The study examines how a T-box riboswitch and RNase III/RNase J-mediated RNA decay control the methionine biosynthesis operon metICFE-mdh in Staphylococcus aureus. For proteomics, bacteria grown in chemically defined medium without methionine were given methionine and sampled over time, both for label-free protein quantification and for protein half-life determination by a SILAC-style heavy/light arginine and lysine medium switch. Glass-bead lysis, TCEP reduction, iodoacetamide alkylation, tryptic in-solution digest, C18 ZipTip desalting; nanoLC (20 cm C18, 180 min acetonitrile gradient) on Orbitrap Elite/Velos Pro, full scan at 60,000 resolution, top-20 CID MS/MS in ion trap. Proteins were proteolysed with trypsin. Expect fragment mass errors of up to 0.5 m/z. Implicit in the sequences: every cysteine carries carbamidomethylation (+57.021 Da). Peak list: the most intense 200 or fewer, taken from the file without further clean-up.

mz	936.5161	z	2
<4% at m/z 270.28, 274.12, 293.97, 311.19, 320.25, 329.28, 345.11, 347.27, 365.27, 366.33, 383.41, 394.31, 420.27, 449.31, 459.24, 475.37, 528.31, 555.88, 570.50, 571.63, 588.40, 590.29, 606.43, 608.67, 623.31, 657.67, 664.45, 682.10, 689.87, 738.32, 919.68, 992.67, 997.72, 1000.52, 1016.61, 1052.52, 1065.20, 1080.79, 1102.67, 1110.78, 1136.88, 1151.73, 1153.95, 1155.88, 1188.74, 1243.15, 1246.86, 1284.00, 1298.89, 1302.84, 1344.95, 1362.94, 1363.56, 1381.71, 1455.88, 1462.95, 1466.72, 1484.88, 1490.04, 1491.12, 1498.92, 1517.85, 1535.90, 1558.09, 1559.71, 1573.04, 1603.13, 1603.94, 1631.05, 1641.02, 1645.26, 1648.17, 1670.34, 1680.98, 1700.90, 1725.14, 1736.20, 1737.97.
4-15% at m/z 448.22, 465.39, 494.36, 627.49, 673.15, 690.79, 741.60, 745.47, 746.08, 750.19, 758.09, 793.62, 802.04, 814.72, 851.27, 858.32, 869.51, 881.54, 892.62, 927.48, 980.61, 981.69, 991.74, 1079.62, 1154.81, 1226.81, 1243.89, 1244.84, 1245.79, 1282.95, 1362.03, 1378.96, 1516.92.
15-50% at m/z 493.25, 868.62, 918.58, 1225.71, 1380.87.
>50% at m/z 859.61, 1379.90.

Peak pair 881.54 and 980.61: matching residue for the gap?
A difference of 99.07 is observed; it matches valine (V), residue mass 99.07.

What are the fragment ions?
mz,ion
627.49,y5
793.62,y6
892.62,y7
991.74,y8
1154.81,y9
1282.95,y10
1379.90,y11
1516.92,y12
493.25,b5
881.54,b8
980.61,b9
1079.62,b10
1245.79,b11
745.47,b13(2+)
802.04,b14(2+)
859.61,b15(2+)
366.33,y3-NH3
750.19,y12-H2O(2+)
465.39,a5
927.48,precursor-H2O(2+)
494.36,b5 iso1
992.67,y8 iso1
1080.79,b10 iso1
1155.88,y9 iso1
1246.86,b11 iso1
1284.00,y10 iso1
1380.87,y11 iso1
1517.85,y12 iso1

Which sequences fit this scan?
VGAQHPQYVVR[Label:13C(6)15N(4)]PFIDK[Label:13C(6)15N(2)] [99%]